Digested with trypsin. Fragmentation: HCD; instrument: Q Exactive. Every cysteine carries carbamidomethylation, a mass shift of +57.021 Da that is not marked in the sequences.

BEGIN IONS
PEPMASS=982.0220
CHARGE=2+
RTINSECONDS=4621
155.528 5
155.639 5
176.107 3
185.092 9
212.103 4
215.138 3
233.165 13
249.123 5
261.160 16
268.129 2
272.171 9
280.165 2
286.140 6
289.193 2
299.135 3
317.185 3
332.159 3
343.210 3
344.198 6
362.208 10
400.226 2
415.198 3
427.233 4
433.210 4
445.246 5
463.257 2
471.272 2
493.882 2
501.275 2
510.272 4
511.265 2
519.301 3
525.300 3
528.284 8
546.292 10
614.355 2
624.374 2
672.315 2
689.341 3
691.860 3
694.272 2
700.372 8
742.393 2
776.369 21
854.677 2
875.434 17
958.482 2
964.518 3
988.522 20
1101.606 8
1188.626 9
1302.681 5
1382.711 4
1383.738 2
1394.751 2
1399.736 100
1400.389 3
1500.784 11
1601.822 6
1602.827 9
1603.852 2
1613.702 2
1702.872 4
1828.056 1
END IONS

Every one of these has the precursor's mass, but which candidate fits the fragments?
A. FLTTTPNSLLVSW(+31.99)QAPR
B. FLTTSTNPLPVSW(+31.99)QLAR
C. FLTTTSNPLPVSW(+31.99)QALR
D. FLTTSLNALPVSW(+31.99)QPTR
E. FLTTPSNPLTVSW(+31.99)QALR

Option A.

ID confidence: 0.90
Ions assigned:
mz,ion
272.171,y2
343.210,y3
471.272,y4
689.341,y5
776.369,y6
875.434,y7
988.522,y8
1101.606,y9
1188.626,y10
1302.681,y11
1399.736,y12
700.372,y12^2
1500.784,y13
1601.822,y14
1702.872,y15
261.160,b2
362.208,b3
463.257,b4
672.315,y5-NH3
1382.711,y12-NH3
691.860,y12-NH3^2
344.198,b3-H2O
445.246,b4-H2O
546.292,b5-H2O
958.482,b9-NH3
1602.827,b14-H2O
233.165,a2
212.103,int. PN
215.138,int. LT
299.135,int. PNS
525.300,int. PNSLL
624.374,int. PNSLLV